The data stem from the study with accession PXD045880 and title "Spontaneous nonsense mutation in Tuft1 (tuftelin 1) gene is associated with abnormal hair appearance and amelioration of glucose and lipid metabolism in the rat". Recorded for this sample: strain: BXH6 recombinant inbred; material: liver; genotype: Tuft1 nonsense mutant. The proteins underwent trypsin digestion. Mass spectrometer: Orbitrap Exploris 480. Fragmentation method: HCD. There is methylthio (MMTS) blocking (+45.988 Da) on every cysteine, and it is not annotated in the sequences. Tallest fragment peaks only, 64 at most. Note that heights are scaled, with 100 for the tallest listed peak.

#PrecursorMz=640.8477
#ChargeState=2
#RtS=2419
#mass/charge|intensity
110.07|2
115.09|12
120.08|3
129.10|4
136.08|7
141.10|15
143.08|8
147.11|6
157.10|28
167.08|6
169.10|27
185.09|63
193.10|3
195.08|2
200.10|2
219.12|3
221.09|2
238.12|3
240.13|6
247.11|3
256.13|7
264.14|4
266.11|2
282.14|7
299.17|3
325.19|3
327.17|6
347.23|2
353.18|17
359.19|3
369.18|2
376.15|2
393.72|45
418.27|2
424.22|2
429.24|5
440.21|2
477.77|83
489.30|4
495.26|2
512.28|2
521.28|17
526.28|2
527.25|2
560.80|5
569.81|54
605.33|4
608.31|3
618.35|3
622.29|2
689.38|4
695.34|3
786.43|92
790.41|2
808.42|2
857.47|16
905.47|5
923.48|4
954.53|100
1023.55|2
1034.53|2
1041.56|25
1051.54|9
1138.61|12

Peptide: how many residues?
Residues: 14.

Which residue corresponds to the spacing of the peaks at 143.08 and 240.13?
The gap comes to 97.05. The residue that fits is proline (P), residue mass 97.05.

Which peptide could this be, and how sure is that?
AAPSPAPAEAASLK (prob. 0.99)

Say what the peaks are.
{"115.09": "a2", "129.10": "y1-H2O", "141.10": "internal AP-CO", "143.08": "b2", "147.11": "y1", "157.10": "internal PS-CO", "167.08": "internal PS-H2O", "169.10": "internal AP", "185.09": "internal PS", "238.12": "internal APS-H2O", "240.13": "b3", "256.13": "internal APS", "264.14": "internal PSP-H2O", "282.14": "internal PSP", "299.17": "a4", "327.17": "b4", "347.23": "y3", "353.18": "internal APSP", "369.18": "internal APAE", "393.72": "y8^2", "418.27": "y4", "424.22": "b5", "429.24": "y9^2", "440.21": "internal PAEAA", "477.77": "y10^2", "489.30": "y5", "495.26": "b6", "512.28": "y11-H2O^2", "521.28": "y11^2", "560.80": "y12-H2O^2", "569.81": "y12^2", "605.33": "y13^2", "618.35": "y6", "689.38": "y7", "786.43": "y8", "857.47": "y9", "954.53": "y10", "1023.55": "y11-H2O", "1041.56": "y11", "1138.61": "y12"}